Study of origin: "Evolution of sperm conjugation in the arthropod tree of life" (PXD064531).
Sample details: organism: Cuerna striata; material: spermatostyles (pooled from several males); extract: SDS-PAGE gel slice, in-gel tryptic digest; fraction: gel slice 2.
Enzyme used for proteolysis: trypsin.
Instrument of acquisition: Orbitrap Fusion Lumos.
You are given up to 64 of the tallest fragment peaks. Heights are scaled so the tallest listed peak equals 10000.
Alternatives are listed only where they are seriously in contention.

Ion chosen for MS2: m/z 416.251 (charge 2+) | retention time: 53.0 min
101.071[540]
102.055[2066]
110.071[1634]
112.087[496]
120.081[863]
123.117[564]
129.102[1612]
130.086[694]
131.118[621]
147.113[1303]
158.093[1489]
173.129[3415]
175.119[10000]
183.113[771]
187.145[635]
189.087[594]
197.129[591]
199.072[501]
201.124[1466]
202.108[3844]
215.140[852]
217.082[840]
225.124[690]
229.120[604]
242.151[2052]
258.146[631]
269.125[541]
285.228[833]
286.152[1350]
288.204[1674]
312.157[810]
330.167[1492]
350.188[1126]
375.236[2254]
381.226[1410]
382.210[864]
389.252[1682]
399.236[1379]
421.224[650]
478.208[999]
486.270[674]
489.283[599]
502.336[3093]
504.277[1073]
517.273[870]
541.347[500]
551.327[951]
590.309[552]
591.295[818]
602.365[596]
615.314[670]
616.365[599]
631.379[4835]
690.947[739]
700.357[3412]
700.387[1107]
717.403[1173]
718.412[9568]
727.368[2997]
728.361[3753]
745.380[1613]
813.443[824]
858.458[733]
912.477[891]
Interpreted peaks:
ion	m/z
y1+	175.119
y3+	389.252
y4+	502.336
y5+	631.379
y6+	718.412
b2+	201.124
b3+	330.167
y1-NH3+	158.093
b2-H2O+	183.113
b3-H2O+	312.157
a2+	173.129
int. LT-CO	187.145
int. SE-CO	189.087
int. LT-H2O	197.129
int. SE-H2O	199.072
int. LT	215.140
int. SE	217.082
imm(E)	102.055
imm(R-NH3)	112.087
Proposed peptide: LSELLTR (prob. 95%)
Modifications: none
Calculated monoisotopic mass: 830.4862 Da
Intensity explained: 46%
Observed mass: 830.487 Da